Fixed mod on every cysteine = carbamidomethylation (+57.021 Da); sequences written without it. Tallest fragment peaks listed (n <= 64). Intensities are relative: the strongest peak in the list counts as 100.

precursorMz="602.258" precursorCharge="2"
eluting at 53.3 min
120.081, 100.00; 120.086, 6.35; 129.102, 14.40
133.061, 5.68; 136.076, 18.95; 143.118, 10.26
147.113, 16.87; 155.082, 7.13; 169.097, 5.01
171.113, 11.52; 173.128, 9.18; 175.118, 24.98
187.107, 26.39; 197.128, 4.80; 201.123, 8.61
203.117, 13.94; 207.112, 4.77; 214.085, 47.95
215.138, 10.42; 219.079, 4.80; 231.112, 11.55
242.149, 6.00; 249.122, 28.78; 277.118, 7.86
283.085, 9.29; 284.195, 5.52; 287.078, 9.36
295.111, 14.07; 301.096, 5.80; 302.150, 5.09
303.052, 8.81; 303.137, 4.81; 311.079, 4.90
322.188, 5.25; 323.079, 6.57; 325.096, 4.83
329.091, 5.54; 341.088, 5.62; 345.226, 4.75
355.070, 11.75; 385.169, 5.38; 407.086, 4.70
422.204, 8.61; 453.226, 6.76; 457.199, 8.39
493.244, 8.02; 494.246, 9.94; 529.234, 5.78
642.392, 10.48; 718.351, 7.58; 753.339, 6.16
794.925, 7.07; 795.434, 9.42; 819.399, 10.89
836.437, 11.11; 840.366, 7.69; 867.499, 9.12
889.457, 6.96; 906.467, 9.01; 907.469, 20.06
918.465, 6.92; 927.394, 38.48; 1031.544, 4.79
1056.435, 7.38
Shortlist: {"FESSGQDMFR": "99%"}
Calculated mass: 1202.5026 Da; Explained intensity: 31%; Bonds covered: 7 of 9; Species: Homo sapiens; Observed mass: 1202.501 Da; Stretches of unproven order: G5-D7
What each peak is:
175.118	y1
322.188	y2
453.226	y3
753.339	y6
840.366	y7
927.394	y8
1056.435	y9
277.118	b2
249.122	a2
120.081	immonium F

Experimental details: Taxonomy: Homo sapiens. Conditions of this sample: strain: hTERT ipn02.3 2lambda Schwann cell line; material: cultured Schwann cells; genotype: NF2 knockout; clone: NF2 knockout clone 3; medium: DMEM with 10% fetal bovine serum; extract: multiplexed kinase inhibitor bead (MIB) enrichment. Enzyme used for proteolysis: trypsin. Recorded with HCD fragmentation (instrument: Q Exactive HF).